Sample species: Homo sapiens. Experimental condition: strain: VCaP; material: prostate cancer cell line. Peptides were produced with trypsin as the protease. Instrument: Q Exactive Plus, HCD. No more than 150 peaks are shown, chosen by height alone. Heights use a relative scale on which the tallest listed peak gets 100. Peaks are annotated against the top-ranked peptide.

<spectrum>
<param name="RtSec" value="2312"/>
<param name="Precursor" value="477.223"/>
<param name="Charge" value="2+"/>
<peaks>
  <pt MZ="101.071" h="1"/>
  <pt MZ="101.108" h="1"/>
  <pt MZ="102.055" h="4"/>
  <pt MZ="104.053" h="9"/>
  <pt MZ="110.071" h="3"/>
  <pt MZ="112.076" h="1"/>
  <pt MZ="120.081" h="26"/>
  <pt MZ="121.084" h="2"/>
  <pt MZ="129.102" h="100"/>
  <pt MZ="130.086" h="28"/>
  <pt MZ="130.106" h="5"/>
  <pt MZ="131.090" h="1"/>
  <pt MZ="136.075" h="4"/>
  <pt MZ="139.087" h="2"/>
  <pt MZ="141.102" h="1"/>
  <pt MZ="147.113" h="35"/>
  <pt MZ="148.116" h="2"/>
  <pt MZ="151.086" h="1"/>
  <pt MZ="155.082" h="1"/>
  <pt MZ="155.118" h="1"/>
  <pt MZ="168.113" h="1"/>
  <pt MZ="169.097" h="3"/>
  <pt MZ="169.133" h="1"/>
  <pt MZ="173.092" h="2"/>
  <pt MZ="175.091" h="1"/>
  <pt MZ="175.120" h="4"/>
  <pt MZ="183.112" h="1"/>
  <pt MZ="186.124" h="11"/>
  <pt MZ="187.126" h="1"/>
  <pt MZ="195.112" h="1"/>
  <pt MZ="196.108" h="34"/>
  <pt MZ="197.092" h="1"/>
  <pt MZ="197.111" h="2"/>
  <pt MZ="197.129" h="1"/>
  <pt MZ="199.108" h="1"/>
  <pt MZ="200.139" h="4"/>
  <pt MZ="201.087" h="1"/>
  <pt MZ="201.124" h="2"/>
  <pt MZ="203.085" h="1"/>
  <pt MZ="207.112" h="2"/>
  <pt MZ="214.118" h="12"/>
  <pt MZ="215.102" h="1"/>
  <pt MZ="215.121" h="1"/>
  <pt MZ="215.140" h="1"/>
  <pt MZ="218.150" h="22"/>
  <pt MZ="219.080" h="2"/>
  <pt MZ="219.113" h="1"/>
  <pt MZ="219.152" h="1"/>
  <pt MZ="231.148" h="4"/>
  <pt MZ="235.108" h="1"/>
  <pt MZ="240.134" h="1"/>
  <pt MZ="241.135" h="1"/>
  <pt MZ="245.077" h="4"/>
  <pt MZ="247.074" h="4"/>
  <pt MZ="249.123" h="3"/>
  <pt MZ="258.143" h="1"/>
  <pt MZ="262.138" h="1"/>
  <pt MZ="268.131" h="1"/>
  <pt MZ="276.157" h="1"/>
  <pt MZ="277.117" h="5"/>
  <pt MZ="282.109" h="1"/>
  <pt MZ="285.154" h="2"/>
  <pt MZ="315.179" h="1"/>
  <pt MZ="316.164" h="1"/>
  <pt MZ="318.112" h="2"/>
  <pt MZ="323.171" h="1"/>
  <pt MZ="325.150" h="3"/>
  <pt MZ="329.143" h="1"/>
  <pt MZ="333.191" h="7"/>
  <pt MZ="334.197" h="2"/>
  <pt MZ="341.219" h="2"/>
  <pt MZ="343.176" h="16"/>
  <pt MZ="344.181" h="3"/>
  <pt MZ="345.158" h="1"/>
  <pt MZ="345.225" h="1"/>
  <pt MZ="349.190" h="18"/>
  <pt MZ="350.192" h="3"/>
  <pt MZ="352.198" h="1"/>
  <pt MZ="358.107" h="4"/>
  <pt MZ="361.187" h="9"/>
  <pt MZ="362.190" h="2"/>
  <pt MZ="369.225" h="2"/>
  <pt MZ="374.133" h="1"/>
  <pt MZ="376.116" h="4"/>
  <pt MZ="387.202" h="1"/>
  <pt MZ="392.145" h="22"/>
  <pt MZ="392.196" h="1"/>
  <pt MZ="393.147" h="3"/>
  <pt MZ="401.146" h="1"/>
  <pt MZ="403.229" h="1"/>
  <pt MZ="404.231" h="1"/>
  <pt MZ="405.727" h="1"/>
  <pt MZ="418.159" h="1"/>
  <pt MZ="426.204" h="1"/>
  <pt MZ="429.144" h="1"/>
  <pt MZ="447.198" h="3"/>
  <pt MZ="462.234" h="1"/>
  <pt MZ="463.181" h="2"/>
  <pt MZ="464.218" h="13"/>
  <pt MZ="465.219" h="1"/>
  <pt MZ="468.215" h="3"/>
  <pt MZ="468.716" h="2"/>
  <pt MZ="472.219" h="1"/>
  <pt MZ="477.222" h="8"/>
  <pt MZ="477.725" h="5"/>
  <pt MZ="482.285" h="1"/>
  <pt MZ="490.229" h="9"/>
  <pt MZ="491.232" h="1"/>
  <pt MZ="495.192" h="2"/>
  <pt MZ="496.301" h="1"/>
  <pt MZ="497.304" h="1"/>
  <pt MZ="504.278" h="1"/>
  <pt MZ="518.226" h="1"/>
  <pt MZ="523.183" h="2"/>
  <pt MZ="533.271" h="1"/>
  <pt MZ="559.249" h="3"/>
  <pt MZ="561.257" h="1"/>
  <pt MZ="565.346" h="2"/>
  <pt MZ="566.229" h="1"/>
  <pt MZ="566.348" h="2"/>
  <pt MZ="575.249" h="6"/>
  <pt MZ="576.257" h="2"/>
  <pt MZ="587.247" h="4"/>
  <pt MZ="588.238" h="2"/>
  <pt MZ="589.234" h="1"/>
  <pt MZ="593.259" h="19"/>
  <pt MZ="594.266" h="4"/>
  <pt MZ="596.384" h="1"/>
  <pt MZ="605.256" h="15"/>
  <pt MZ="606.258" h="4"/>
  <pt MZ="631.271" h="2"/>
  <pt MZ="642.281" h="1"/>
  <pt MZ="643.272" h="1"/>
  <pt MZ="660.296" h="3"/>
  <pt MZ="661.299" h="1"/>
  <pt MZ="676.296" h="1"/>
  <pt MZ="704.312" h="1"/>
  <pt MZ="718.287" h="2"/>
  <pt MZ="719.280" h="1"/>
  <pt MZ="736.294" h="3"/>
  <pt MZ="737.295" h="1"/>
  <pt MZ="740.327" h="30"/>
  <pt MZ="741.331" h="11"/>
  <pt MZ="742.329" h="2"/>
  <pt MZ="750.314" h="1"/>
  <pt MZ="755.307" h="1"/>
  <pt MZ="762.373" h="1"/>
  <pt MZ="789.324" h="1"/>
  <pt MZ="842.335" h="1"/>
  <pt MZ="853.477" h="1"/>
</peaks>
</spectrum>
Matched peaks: {"147.113": "y_1", "218.150": "y_2", "349.190": "y_3", "464.218": "y_4", "593.259": "y_5", "740.327": "y_6", "214.118": "b_2", "361.187": "b_3", "490.229": "b_4", "605.256": "b_5", "736.294": "b_6", "129.102": "y_1-H2O", "130.086": "y_1-NH3", "200.139": "y_2-H2O", "201.124": "y_2-NH3", "575.249": "y_5-H2O", "426.204": "y_7-NH3²⁺", "196.108": "b_2-H2O", "197.092": "b_2-NH3", "343.176": "b_3-H2O", "472.219": "b_4-H2O", "587.247": "b_5-H2O", "718.287": "b_6-H2O", "789.324": "b_7-H2O", "186.124": "a_2", "333.191": "a_3", "462.234": "a_4", "468.215": "p-H2O²⁺", "477.222": "p²⁺", "175.091": "internal MA-CO", "203.085": "internal MA", "219.080": "internal DM-CO", "245.077": "internal ED", "247.074": "internal DM", "249.123": "internal FE-CO", "277.117": "internal FE", "318.112": "internal DMA", "358.107": "internal EDM-H2O", "374.133": "internal FED-H2O", "376.116": "internal EDM", "392.145": "internal FED", "523.183": "internal FEDM", "101.108": "immonium K", "102.055": "immonium E", "104.053": "immonium M", "120.081": "immonium F", "121.084": "immonium F iso1", "130.106": "y_1-H2O iso1", "131.090": "y_1-NH3 iso1", "148.116": "y_1 iso1", "187.126": "a_2 iso1", "197.111": "b_2-H2O iso1", "215.121": "b_2 iso1", "219.152": "y_2 iso1", "334.197": "a_3 iso1", "344.181": "b_3-H2O iso1", "350.192": "y_3 iso1", "362.190": "b_3 iso1", "393.147": "internal FED iso1", "465.219": "y_4 iso1", "468.716": "p-H2O²⁺ iso1", "477.725": "p²⁺ iso1", "491.232": "b_4 iso1", "576.257": "y_5-H2O iso1", "594.266": "y_5 iso1", "606.258": "b_5 iso1", "737.295": "b_6 iso1", "741.331": "y_6 iso1", "742.329": "y_6 iso2"}
Leading candidate: (fo)-GKFEDMAK, probability 90%
Modified residues: formylation on the N-terminus | Bond coverage: 6 of 7 | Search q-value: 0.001 | Order not shown by the fragments: G1-K2